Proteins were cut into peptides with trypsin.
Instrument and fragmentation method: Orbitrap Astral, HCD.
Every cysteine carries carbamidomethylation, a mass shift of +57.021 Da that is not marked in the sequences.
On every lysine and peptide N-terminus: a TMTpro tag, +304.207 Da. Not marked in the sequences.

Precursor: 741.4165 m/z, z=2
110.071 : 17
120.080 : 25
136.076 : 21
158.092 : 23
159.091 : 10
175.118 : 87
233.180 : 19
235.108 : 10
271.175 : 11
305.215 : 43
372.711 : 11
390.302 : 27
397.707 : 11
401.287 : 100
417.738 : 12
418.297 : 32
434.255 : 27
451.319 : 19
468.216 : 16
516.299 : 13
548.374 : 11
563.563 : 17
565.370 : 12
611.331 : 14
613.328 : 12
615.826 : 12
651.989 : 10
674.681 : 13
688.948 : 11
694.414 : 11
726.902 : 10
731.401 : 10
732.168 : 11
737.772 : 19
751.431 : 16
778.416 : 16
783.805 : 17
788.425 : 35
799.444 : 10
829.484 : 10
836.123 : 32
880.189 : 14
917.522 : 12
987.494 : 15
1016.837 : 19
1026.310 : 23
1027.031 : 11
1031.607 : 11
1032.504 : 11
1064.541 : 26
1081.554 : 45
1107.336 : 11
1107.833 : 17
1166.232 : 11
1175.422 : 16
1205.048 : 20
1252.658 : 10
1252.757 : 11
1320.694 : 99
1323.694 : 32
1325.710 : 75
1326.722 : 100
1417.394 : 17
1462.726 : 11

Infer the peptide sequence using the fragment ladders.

Precursor (2+) at m/z 741.4165: neutral mass 1480.818 Da.

y fragments, read from the C-terminus, starting with one water and one proton (19.018):
y1 175.118: +156.100 = R
y3 401.287: +226.169 = possibly L/I + L/I
y? 731.401: +330.114 = a gap, left open
y? 788.425: +57.024 = G
y? 1064.541: +276.116 = a mass that would fit E + F
Between the last y ion and the whole peptide (MH+): 417.28 = L/I with the terminal +304.21

b ladder (N-terminus first), start = proton (1.007):
b1 418.297: +417.290 = L/I with the terminal +304.21
b2 565.370: +147.073 = F
b3 694.414: +129.044 = E
b4 751.431: +57.017 = G
b? 1081.554: +330.123 = a gap, left open
Delta mass, final b ion to full peptide (MH+ minus water): 382.26 = a gap, left open

These singly charged ions give only part of the sequence: LFEG<330.123><226.169>R. Mass does not tell L from I, so L stands for either.

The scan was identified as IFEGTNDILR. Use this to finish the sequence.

330.123: TND, 330.118 by calculation
226.169: IL, 226.168 by calculation
Whole peptide: calculated 1480.821 Da, measured 1480.818.

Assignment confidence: 0.99
Peak identities: 401.287 y3, 175.118 y1, 1081.554 b7, 305.215 intact tag, 788.425 y7, 418.297 b1, 390.302 a1, 1064.541 y9, 120.080 imm F, 158.092 y1-NH3, 751.431 b4, 565.370 b2, 613.328 y5-NH3, 271.175 y2-NH3, 694.414 b3, 731.401 y6